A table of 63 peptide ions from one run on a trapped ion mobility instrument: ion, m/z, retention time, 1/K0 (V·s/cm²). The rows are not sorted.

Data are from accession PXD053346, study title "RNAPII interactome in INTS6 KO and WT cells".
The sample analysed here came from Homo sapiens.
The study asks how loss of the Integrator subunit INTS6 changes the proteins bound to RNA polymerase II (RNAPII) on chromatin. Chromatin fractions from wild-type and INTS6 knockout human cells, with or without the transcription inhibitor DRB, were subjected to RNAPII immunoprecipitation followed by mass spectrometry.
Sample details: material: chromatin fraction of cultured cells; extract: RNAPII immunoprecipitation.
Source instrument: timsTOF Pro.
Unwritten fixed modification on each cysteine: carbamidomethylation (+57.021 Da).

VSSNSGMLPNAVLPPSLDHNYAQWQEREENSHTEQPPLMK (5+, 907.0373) RT 30.9 min; 1/K0 = 1.048
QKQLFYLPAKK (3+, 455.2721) RT 17.6 min; 1/K0 = 0.767
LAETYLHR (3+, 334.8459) RT 13.3 min; 1/K0 = 0.671
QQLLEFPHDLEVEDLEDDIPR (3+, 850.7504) RT 40.1 min; 1/K0 = 0.941
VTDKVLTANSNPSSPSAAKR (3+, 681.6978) RT 10.5 min; 1/K0 = 0.887
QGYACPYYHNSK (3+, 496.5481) RT 11.3 min; 1/K0 = 0.781
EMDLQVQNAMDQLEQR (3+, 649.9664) RT 32.3 min; 1/K0 = 0.878
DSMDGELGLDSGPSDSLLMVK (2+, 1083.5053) RT 37.3 min; 1/K0 = 1.191
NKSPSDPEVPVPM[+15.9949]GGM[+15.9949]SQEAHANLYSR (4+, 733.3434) RT 17.4 min; 1/K0 = 0.950
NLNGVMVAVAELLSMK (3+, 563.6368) RT 43.0 min; 1/K0 = 0.883
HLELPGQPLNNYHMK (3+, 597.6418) RT 21.7 min; 1/K0 = 0.892
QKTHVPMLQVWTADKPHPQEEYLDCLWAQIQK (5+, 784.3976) RT 36.3 min; 1/K0 = 0.945
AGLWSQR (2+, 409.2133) RT 16.7 min; 1/K0 = 0.739
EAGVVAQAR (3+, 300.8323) RT 12.0 min; 1/K0 = 0.660
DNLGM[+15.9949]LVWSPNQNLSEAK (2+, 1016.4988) RT 32.3 min; 1/K0 = 1.158
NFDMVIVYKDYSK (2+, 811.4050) RT 28.8 min; 1/K0 = 1.101
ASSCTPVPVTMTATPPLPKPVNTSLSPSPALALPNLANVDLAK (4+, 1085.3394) RT 42.2 min; 1/K0 = 1.075
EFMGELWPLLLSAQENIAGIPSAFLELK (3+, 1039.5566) RT 43.0 min; 1/K0 = 1.094
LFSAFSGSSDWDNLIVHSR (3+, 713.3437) RT 36.9 min; 1/K0 = 0.919
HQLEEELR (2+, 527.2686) RT 11.4 min; 1/K0 = 0.852
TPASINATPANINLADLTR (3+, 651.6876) RT 32.8 min; 1/K0 = 0.905
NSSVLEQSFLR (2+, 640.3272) RT 27.5 min; 1/K0 = 0.937
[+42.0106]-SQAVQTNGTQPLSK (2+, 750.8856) RT 15.8 min; 1/K0 = 1.010
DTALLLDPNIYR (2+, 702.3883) RT 34.8 min; 1/K0 = 0.960
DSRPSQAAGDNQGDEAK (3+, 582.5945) RT 5.4 min; 1/K0 = 0.774
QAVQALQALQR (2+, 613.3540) RT 22.1 min; 1/K0 = 0.904
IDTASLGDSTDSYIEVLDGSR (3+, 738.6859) RT 35.4 min; 1/K0 = 0.944
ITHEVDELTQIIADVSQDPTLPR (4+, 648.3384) RT 42.6 min; 1/K0 = 0.886
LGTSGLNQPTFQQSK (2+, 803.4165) RT 18.5 min; 1/K0 = 1.029
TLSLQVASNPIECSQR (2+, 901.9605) RT 26.7 min; 1/K0 = 1.069
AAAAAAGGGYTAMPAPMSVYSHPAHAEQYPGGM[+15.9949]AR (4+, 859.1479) RT 22.8 min; 1/K0 = 1.012
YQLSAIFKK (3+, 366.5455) RT 23.7 min; 1/K0 = 0.687
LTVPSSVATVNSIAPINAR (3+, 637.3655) RT 31.1 min; 1/K0 = 0.878
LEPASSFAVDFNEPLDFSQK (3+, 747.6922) RT 38.8 min; 1/K0 = 0.951
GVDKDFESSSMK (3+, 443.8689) RT 12.4 min; 1/K0 = 0.760
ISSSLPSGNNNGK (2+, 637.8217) RT 10.5 min; 1/K0 = 0.870
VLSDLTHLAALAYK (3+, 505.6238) RT 33.7 min; 1/K0 = 0.793
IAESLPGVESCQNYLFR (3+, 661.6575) RT 32.2 min; 1/K0 = 0.864
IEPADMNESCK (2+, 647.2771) RT 11.8 min; 1/K0 = 0.872
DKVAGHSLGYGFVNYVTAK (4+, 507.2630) RT 26.5 min; 1/K0 = 0.824
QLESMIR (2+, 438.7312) RT 17.1 min; 1/K0 = 0.792
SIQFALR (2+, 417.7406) RT 24.2 min; 1/K0 = 0.749
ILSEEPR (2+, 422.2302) RT 10.6 min; 1/K0 = 0.783
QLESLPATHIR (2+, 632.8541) RT 17.3 min; 1/K0 = 0.957
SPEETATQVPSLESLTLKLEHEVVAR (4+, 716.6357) RT 40.4 min; 1/K0 = 0.934
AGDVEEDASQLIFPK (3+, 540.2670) RT 32.0 min; 1/K0 = 0.780
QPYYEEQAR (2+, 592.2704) RT 11.5 min; 1/K0 = 0.857
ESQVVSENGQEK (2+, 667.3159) RT 7.1 min; 1/K0 = 0.904
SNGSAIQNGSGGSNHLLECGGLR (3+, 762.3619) RT 18.5 min; 1/K0 = 0.897
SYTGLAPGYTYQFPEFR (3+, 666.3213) RT 35.1 min; 1/K0 = 0.842
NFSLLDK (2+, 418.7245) RT 23.9 min; 1/K0 = 0.748
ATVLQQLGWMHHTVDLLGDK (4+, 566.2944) RT 36.2 min; 1/K0 = 0.806
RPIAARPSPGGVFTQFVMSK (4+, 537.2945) RT 28.3 min; 1/K0 = 0.863
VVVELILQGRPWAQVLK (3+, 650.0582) RT 40.1 min; 1/K0 = 0.885
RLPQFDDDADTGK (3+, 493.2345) RT 16.0 min; 1/K0 = 0.791
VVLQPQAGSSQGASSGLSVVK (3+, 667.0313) RT 22.6 min; 1/K0 = 0.937
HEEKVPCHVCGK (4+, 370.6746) RT 5.9 min; 1/K0 = 0.696
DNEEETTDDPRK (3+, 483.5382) RT 5.7 min; 1/K0 = 0.752
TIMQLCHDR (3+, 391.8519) RT 14.1 min; 1/K0 = 0.708
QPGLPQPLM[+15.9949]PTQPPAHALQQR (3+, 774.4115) RT 23.0 min; 1/K0 = 0.925
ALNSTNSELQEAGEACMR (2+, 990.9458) RT 19.9 min; 1/K0 = 1.095
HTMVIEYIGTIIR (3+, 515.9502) RT 35.2 min; 1/K0 = 0.816
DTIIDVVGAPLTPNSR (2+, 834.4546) RT 34.3 min; 1/K0 = 1.031